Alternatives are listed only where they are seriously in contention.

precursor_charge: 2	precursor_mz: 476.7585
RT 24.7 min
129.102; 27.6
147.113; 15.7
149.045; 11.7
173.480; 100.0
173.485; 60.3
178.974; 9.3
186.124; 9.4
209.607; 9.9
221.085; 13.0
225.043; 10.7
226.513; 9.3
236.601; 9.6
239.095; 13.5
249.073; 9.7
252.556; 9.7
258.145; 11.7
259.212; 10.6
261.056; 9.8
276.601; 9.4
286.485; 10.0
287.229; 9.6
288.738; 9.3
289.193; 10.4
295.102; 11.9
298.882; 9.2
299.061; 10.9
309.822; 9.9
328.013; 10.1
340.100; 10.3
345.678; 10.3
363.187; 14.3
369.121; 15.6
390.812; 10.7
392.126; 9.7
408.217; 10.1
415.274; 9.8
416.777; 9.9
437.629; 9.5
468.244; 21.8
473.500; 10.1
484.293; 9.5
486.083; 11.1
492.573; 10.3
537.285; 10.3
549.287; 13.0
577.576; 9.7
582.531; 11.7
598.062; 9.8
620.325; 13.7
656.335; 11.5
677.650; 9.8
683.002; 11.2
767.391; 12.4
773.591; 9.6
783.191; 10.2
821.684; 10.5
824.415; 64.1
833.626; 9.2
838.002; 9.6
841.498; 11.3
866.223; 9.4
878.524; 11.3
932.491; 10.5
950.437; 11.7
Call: KGFASVSEK - 0.99
Modified residues: none
Formula: C42H69N11O14
Theoretical neutral mass: 951.5025 Da
Intensity explained: 23%
Protein's organism: Chlamydomonas reinhardtii
Order not shown by the fragments: S5-V6, S7-E8
Peak annotations: 147.113 y1 +K; 363.187 y3 +SE; 549.287 y5 +SV; 620.325 y6 +A; 767.391 y7 +F; 824.415 y8 +G; 186.124 b2 +KG; 129.102 y1-18; 258.145 y2-18; 468.244 prec-17^2+

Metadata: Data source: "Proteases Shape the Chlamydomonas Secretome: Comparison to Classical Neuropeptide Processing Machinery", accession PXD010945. The biological source of the sample is Chlamydomonas reinhardtii. Sample conditions: material: soluble secretome of mating gametes; extract: SDS-PAGE gel slice, tryptic digest. The proteins were cleaved with trypsin. The measurements used Orbitrap Fusion as the mass spectrometer and HCD for fragmentation.